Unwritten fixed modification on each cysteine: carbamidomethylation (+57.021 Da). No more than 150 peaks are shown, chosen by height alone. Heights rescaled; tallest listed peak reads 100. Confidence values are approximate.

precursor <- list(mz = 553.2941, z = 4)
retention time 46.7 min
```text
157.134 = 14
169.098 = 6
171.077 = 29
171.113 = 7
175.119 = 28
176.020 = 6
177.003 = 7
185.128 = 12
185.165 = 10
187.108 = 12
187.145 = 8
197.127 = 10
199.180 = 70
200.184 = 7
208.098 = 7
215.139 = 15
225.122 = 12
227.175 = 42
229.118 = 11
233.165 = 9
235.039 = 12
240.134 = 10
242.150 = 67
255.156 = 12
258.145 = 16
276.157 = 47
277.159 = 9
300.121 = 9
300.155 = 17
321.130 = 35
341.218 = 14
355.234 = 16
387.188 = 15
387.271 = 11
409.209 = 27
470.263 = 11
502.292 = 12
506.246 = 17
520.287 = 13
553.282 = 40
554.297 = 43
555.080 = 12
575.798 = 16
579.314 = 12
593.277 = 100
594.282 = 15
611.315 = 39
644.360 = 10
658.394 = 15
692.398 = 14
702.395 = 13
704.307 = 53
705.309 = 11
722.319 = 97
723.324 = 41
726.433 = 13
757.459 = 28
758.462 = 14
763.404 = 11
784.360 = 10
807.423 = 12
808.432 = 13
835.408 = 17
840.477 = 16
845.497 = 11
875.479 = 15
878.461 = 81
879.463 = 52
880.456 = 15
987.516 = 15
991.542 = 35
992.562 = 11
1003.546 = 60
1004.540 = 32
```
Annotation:
* 276.157 = y2+
* 506.246 = y4+
* 593.277 = y5+
* 722.319 = y6+
* 835.408 = y7+
* 242.150 = b2+
* 355.234 = b3+
* 840.477 = b7+
* 1003.546 = b8+
* 258.145 = y2-H2O+
* 387.188 = y3-H2O+
* 704.307 = y6-H2O+
* 225.122 = b2-NH3+
* 341.218 = int QLV
* 277.159 = y2+ isotope
* 594.282 = y5+ isotope
* 705.309 = y6-H2O+ isotope
* 723.324 = y6+ isotope
Best match: LQLVKEEYITSALESTEEK
Posterior probability: 0.99
Also possible: -
Modifications: none; Error: +4.9 ppm; Protein: Kinesin-like protein KIF11 (KIF11, P52732); Protein positions: 473-491; Organism: Homo sapiens; Measured neutral mass: 2209.147 Da; Residues the ladder does not order: L1-Q2, V4-E7, I9-A12, T16-E17, E18-K19

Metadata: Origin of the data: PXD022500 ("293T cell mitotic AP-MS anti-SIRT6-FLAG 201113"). The specimen is from Homo sapiens. Digested with trypsin. The mass spectrometer used was Q Exactive HF, with HCD as the fragmentation method.